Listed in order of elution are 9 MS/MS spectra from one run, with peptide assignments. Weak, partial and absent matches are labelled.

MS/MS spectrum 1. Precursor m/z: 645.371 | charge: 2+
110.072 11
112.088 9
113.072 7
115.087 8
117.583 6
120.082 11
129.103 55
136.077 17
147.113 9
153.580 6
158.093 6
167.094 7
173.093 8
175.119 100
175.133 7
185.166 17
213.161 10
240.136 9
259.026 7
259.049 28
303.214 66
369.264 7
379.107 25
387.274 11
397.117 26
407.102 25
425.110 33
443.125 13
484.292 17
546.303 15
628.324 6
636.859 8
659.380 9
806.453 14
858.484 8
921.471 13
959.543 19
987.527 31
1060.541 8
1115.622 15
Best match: VLRDFIGGEKR - confident, 99%
Matched intensity: 50%
Bond coverage: 8 of 10
Stretches of unproven order: V1-L2
Interpreted peaks:
112.088: imm(R-NH3)
120.082: imm(F)
158.093: y1-NH3
175.119: y1
185.166: a2
213.161: b2
303.214: y2
369.264: b3
484.292: b4
546.303: y5
636.859: precursor-NH3++
659.380: y6
806.453: y7
858.484: b8
921.471: y8
987.527: b9
1115.622: b10

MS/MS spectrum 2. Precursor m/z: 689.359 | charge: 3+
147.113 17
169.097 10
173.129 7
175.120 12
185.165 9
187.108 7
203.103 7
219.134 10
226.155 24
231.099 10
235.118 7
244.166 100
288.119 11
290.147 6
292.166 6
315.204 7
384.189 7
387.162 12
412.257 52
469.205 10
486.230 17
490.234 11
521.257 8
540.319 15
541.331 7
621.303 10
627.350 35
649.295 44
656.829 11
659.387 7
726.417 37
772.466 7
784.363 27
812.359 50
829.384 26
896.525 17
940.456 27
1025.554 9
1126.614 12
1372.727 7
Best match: M(ox)EEDFIKQASVLSPTAKR - tentative, 50% or another sequence or form - tentative, 50%
Interpreted peaks:
175.120: y1
659.387: y6
772.466: y7

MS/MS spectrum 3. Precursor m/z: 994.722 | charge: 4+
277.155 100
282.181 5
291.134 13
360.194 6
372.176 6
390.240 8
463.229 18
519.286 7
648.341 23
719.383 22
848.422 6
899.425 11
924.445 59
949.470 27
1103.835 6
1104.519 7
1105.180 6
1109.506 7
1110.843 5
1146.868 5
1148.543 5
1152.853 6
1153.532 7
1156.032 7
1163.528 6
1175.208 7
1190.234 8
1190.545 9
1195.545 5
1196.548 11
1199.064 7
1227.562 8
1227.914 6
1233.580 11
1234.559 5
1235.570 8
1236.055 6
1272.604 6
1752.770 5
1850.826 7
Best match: YLIEEGGIDRTM(ox)ISAGGYADTRPVESNDTEAGKSSNR - fairly confident, 90%
Matched intensity: 62%
Bond coverage: 10 of 36
Stretches of unproven order: Y1-L2, E5-A15, G16-D20, T21-D28, G32-K33, S34-R37
Interpreted peaks:
277.155: b2
360.194: y7++
372.176: internal IEE
390.240: b3
463.229: y4
519.286: b4
648.341: y6
719.383: y7
848.422: y8
924.445: y17++
949.470: y9
1156.032: y22++
1233.580: b23-NH3++

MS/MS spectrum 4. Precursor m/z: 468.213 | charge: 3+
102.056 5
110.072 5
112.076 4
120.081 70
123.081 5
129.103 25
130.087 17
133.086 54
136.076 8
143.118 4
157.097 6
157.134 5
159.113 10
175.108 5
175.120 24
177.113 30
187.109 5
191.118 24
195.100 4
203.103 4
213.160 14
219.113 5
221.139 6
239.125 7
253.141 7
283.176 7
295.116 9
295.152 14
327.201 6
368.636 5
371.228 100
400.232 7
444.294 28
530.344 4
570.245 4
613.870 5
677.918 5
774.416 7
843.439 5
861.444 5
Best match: no confident match

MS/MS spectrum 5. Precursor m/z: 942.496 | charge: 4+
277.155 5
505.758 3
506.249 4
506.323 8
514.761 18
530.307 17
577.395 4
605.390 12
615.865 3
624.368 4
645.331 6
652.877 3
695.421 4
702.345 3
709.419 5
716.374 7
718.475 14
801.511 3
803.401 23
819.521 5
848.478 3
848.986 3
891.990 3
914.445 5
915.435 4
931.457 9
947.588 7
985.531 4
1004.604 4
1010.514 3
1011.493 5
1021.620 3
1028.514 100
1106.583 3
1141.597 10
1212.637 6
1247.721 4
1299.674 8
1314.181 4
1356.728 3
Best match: no reliable match

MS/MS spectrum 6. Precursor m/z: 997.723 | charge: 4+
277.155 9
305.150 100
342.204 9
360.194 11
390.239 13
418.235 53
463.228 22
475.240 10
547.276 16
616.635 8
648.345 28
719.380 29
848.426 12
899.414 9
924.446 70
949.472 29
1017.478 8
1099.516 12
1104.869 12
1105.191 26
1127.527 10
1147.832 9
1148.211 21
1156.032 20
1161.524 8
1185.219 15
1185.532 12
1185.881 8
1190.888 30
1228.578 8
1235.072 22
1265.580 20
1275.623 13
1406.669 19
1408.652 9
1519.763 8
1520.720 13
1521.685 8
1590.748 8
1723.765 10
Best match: not identified

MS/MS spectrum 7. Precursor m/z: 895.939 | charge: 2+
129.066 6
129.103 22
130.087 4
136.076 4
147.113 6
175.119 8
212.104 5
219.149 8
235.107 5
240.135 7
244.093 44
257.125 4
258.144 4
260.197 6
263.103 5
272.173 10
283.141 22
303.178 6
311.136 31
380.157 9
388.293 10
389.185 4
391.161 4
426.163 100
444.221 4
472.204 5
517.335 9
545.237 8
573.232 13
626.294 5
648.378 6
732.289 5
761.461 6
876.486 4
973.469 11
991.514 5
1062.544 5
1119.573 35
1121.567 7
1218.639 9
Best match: (pyro)-QAGADFVGADDLMEKIK - confident, 99%
Matched intensity: 82%
Bond coverage: 13 of 16
Stretches of unproven order: Q1-A4
Interpreted peaks:
129.066: internal AG
129.103: y1-H2O
130.087: y1-NH3
147.113: y1
212.104: a3
235.107: internal DF-CO
240.135: internal EK-H2O
244.093: internal GAD
258.144: internal EK
260.197: y2
263.103: internal DF
283.141: a4
311.136: b4
388.293: y3
389.185: internal MEK
391.161: internal GADF
426.163: b5
517.335: y4
545.237: a6
573.232: b6
648.378: y5
761.461: y6
876.486: y7
991.514: y8
1062.544: y9
1119.573: y10
1218.639: y11

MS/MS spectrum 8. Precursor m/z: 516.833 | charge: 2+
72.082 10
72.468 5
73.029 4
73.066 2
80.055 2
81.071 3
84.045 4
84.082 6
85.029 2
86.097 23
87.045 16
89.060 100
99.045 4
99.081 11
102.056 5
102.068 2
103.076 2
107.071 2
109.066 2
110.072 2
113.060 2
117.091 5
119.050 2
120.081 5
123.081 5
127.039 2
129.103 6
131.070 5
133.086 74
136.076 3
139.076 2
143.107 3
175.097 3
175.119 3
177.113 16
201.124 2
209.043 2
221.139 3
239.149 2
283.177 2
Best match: no peptide assigned

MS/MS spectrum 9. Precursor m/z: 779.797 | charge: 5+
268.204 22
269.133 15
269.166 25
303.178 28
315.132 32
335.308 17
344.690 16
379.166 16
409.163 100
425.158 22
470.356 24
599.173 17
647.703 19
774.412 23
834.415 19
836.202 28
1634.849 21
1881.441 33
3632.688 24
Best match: not identified

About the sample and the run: Biological source: Nitrospira moscoviensis. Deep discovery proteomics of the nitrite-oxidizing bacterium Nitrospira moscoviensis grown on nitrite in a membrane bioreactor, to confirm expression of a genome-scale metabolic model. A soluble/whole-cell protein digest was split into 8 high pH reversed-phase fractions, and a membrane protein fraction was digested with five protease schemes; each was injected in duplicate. The sample: strain: M-1; genome: NZ_CP011801.1; material: cells; medium: NOB mineral salts medium with nitrite; setting: membrane bioreactor, steady state; extract: membrane protein fraction (DDM solubilised). Digestion: trypsin. Tandem mass spectra were obtained on Q Exactive.